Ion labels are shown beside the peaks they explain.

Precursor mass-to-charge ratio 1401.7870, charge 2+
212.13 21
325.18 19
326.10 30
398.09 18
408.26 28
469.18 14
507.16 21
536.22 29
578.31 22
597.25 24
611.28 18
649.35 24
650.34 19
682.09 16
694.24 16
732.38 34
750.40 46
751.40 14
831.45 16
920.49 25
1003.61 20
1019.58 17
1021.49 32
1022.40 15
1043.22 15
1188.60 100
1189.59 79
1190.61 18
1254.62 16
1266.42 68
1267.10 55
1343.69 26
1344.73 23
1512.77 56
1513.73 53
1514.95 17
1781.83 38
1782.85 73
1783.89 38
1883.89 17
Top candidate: not identified
Precursor neutral mass: 2801.559 Da

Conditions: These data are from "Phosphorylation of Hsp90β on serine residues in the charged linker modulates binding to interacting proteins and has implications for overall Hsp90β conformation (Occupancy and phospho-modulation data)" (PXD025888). Sample origin: Homo sapiens. Mass spectrometer used: Orbitrap Fusion. Fragment m/z values are accurate only to about 0.5.